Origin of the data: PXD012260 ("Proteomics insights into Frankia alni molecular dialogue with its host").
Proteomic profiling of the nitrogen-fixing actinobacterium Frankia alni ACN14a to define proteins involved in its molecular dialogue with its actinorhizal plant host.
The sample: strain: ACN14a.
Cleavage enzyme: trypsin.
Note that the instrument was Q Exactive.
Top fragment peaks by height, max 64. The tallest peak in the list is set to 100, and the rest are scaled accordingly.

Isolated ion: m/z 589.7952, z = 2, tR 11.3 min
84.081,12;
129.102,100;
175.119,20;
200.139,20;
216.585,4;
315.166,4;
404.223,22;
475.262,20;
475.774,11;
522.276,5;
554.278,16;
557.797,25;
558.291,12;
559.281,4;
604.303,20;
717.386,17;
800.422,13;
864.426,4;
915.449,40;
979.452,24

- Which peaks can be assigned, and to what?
  175.119	y1
404.223	y4
475.262	y5
604.303	y6
717.386	y7
864.426	y8
979.452	y9
554.278	y10²⁺
200.139	b2
315.166	b3
800.422	y8-CH4SO
915.449	y9-CH4SO
522.276	y10-CH4SO²⁺
557.797	parent-CH4SO²⁺
84.081	K-NH3 immonium

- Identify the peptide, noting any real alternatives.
  AKDM[Oxidation]LEAGATR, confident

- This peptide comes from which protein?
  Deoxyribose-phosphate aldolase (deoC, Q0RRG0), residues 202 to 212.

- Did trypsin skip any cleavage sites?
  1; cleavage was missed after K2.